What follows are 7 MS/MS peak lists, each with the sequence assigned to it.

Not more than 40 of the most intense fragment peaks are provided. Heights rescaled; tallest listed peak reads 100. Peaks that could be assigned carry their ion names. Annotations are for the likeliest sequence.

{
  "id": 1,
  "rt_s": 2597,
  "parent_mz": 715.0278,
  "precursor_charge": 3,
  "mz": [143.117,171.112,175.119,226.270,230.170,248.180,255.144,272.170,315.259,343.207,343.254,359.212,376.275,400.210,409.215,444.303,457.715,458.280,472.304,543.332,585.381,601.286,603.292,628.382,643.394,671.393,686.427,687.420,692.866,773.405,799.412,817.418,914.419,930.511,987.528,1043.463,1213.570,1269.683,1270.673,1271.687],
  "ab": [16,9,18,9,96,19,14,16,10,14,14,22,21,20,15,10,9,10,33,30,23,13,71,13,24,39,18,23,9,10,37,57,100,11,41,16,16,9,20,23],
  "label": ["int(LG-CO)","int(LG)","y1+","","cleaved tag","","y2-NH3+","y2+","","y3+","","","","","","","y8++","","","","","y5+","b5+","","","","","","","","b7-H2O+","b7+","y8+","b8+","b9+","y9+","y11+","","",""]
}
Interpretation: [TMT6plex]-SGGGDLTLGLEPSEEEAPR (near certain, 99%)
Measured neutral mass: 2142.062 Da | Order not fixed by the main ion series: S1-D5, L6-T7, P12-E14

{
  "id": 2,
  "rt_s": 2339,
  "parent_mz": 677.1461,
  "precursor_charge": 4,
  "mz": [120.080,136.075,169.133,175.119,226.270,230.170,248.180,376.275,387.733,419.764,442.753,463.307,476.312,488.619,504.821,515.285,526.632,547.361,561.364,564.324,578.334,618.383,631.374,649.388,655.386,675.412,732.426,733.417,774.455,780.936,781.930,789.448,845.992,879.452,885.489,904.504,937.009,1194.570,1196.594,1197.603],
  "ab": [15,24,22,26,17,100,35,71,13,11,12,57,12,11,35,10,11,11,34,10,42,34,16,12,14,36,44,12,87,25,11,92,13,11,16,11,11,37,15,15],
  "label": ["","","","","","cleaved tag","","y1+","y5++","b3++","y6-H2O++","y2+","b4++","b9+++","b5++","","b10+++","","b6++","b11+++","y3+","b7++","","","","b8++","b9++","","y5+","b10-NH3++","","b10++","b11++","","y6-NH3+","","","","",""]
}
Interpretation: [TMT6plex]-K[TMT6plex]HNLGINNNNILQPVDSK[TMT6plex] (near certain, 99%)
Measured neutral mass: 2704.555 Da | Order not fixed by the main ion series: K1-N3, L12-Q13, P14-V15

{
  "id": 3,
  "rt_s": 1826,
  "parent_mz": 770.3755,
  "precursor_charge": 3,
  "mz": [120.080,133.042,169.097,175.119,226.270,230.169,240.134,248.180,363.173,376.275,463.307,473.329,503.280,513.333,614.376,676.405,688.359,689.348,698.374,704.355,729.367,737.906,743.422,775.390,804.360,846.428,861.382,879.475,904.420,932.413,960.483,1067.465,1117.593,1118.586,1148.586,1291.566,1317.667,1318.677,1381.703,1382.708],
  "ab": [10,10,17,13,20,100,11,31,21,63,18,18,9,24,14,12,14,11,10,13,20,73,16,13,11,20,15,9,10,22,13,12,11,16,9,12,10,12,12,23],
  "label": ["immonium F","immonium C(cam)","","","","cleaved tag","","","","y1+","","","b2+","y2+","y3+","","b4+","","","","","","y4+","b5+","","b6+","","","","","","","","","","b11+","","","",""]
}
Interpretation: [TMT6plex]-WSGQSAGGC[Carbamidomethyl]GNFQETHK[TMT6plex] (near certain, 99%)
Measured neutral mass: 2308.105 Da | Order not fixed by the main ion series: W1-S2, G3-Q4, G7-N11, F12-Q13

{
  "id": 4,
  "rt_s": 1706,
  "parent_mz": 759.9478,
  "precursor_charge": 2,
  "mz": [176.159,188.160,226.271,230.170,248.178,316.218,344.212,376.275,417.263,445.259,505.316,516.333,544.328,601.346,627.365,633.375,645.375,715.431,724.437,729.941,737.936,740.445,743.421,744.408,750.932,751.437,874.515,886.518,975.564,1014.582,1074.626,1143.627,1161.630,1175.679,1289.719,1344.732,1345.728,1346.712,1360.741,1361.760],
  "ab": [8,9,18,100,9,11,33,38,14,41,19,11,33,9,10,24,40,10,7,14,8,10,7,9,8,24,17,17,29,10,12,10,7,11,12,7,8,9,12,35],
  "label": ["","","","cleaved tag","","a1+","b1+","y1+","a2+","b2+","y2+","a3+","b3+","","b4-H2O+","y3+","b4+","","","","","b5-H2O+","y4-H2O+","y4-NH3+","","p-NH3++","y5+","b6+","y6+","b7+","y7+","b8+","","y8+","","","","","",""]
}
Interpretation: [TMT6plex]-NTVTIQQEK[TMT6plex] (near certain, 99%)
Measured neutral mass: 1517.881 Da | Order not fixed by the main ion series: I5-Q6

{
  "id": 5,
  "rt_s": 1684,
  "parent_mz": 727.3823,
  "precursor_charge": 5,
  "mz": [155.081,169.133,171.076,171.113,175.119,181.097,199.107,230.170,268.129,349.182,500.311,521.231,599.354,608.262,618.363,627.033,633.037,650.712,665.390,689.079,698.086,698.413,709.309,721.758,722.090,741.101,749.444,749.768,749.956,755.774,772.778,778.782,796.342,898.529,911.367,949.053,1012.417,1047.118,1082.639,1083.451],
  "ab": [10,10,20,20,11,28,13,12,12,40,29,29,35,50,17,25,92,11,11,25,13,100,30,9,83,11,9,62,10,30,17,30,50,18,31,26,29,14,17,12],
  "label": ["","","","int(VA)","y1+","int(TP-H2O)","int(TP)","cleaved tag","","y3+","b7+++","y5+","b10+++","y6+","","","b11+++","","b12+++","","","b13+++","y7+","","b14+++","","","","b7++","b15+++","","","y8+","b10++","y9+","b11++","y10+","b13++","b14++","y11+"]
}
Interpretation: [TMT6plex]-QEK[TMT6plex]PAEK[TMT6plex]PAETPVATSPTATDSTSGDSSR (near certain, 99%)
Measured neutral mass: 3631.875 Da | Order not fixed by the main ion series: Q1-K7, P8-E10, S16-T18, G25-D26

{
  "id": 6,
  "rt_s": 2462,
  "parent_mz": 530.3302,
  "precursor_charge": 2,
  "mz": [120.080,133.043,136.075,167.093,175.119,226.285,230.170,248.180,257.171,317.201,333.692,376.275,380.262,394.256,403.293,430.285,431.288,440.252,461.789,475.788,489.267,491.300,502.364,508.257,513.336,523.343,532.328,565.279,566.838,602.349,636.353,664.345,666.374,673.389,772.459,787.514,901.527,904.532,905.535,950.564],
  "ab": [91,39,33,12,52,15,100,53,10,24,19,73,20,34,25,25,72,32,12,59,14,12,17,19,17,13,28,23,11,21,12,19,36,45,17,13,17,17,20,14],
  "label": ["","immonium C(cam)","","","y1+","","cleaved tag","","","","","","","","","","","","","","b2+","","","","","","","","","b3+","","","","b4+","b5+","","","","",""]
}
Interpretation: [TMT6plex]-C[Carbamidomethyl]VIAVIR (very likely, 90%)
Measured neutral mass: 1058.646 Da | Order not fixed by the main ion series: C1-V2

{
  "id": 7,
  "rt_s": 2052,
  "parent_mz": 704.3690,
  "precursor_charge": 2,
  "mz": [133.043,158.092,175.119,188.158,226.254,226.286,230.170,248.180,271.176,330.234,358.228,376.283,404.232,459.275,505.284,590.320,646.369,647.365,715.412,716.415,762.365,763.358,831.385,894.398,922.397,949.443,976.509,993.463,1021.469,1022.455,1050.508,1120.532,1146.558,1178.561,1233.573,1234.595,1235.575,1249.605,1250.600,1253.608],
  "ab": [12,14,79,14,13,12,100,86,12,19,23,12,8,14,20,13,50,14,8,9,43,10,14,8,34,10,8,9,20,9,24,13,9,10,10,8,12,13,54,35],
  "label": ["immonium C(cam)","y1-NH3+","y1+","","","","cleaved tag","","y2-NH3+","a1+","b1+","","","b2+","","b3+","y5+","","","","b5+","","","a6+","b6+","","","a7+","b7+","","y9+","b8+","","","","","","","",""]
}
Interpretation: [TMT6plex]-QTMGDC[Carbamidomethyl]VVLR (near certain, 99%)
Measured neutral mass: 1406.723 Da | Order not fixed by the main ion series: G4-D5

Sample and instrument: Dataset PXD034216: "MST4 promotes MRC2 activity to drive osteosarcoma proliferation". In terms of species, the sample is from Homo sapiens. For digestion, trypsin was used. MS2 spectra: HCD, acquired on Orbitrap Fusion.